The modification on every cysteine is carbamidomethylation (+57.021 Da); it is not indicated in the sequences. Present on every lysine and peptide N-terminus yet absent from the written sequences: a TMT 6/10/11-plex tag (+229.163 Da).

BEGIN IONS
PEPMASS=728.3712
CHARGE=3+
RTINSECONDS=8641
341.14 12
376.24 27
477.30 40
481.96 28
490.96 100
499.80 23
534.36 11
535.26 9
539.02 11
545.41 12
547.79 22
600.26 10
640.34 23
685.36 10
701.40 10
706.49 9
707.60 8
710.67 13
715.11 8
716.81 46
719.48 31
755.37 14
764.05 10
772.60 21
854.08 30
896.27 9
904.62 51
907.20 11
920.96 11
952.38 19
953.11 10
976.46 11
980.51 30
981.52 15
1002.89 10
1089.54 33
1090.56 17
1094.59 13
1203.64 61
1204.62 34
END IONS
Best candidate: ELGATDCINPQDYTK [0.99]
Mods: only the fixed ones; Error: -2.9 ppm; Bond coverage: 9 of 14; Observed mass: 2182.092 Da; Order not shown by the fragments: E1-A4, D6-C7, P10-Q11
Peak identities:
y1 376.24
y2 477.30
y6^2+ 490.96
b8^2+ 545.41
y7^2+ 547.79
b4 600.26
y3 640.34
b5 701.40
b11^2+ 715.11
y4 755.37
b12^2+ 772.60
b13^2+ 854.08
b14^2+ 904.62
b7 976.46
y6 980.51
y6 13C 981.52
b8 1089.54
b8 13C 1090.56
y7 1094.59
b9 1203.64
b9 13C 1204.62

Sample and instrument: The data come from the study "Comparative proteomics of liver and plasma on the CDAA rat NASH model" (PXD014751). Organism of origin: Rattus norvegicus. Sample conditions: strain: Han Wistar (RjHan:WI); time: 12 weeks on diet; diet: CDAA and CSAA animals mixed in one TMT plex. The proteins underwent trypsin digestion. MS/MS on Orbitrap Fusion Lumos, fragmentation by CID. Fragment m/z values are accurate only to about 0.5.